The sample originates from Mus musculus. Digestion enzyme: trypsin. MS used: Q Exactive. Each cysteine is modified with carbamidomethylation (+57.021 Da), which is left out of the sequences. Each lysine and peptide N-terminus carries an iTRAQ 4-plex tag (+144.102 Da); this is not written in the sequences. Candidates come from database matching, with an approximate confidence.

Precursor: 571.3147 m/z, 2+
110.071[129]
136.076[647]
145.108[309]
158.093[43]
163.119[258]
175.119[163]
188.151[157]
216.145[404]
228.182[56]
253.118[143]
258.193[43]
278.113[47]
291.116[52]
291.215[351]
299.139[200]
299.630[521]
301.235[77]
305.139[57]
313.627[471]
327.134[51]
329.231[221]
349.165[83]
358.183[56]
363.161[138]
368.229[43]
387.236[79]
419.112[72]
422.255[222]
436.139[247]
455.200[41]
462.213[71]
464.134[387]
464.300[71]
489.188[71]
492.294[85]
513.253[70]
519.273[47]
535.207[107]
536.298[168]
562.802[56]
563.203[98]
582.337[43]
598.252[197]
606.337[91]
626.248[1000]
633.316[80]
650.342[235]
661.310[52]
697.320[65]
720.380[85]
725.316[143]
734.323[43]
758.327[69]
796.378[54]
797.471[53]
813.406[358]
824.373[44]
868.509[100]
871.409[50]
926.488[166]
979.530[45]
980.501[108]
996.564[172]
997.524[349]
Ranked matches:
1. AIYNNMK (99%)
Elemental formula: C45[13C]6H84N12[15N]2O13S; Mass error: -4.9 ppm; Explained intensity: 38%; Bond coverage: 6 of 6; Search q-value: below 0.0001; Order taken from the database: none
Assigned peaks: imm. Y (136.076) | whole tag (145.108) | a1 (188.151) | b1 (216.145) | y1 (291.215) | a2 (301.235) | b2 (329.231) | y2 (422.255) | a3 (464.300) | b3 (492.294) | y3-NH3 (519.273) | y3 (536.298) | p-NH3++ (562.802) | b4 (606.337) | y4-NH3 (633.316) | y4 (650.342) | b5 (720.380) | y5-NH3 (796.378) | y5 (813.406) | y6 (926.488)